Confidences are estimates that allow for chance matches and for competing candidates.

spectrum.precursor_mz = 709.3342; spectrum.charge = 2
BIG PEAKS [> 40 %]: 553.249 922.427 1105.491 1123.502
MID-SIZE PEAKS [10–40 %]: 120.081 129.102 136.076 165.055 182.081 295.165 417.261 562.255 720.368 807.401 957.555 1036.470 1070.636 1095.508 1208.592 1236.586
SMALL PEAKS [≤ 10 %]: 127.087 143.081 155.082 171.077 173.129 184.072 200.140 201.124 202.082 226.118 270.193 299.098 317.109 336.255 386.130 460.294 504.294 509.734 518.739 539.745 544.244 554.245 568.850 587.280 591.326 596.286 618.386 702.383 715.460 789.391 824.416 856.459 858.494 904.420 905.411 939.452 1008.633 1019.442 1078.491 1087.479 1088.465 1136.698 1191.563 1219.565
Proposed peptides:
- RLFSSESDNSLY, probability 0.99
PTMs: none
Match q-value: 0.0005
Protein: ATP-binding cassette sub-family G member 8 (ABCG8, Q9H221)
Organism: Homo sapiens
Residues whose order the peaks leave open: R1-L2
Identified fragments:
- 120.081: imm F
- 136.076: imm Y
- 173.129: SL-CO internal
- 182.081: y1
- 184.072: NS-H2O internal
- 201.124: SL internal
- 202.082: NS internal
- 270.193: b2
- 295.165: y2
- 299.098: SDN-H2O internal
- 317.109: SDN internal
- 417.261: b3
- 504.294: b4
- 509.734: b9-H2O++
- 518.739: b9++
- 553.249: b10-H2O++
- 562.255: b10++
- 591.326: b5
- 720.368: b6
- 789.391: b7-H2O
- 807.401: b7
- 904.420: b8-H2O
- 922.427: b8
- 1019.442: b9-NH3
- 1036.470: b9
- 1095.508: a10
- 1105.491: b10-H2O
- 1123.502: b10
- 1208.592: a11
- 1219.565: b11-NH3
- 1236.586: b11

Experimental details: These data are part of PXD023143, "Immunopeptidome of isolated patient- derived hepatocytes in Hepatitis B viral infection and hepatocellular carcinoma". This one is from Homo sapiens. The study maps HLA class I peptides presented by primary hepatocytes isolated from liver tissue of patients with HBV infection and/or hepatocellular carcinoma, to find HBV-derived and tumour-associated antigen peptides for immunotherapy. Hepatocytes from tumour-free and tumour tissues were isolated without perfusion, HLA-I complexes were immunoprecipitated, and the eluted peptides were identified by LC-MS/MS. Experimental condition: extract: HLA-I bound peptides (immunoprecipitation). These peptides were analyzed without prior protease digestion. Acquisition: HCD on Orbitrap Fusion Lumos.